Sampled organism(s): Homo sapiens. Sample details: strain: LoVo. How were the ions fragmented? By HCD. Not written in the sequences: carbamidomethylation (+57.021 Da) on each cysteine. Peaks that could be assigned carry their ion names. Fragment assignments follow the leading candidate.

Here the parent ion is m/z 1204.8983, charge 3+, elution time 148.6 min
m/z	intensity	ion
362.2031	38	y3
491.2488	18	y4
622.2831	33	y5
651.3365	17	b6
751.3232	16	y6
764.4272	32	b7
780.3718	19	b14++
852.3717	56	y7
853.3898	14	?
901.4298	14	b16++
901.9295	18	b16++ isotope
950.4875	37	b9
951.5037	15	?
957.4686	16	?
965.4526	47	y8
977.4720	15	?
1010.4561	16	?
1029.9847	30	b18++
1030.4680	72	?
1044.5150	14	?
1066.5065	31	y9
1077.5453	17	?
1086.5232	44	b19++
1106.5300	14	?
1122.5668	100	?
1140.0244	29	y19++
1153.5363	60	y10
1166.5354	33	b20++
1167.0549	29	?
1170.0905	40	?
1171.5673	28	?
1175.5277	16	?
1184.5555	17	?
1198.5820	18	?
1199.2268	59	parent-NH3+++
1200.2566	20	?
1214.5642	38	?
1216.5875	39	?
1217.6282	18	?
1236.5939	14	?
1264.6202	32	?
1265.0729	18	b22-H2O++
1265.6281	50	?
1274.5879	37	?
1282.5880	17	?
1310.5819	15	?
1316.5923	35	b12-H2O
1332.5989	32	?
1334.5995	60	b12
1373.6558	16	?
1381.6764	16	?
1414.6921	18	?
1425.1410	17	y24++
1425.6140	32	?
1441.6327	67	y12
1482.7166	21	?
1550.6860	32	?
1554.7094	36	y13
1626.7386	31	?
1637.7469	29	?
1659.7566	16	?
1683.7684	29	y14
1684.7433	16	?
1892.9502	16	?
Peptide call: ALLTDHLADCSHPQELQELCQSTLTEMESQK (high)
Chemical formula: C149H242N42O56S3; Bond coverage: 18 of 30; Source protein: Nucleolar protein 14 (NOP14, P78316); Taxon: Homo sapiens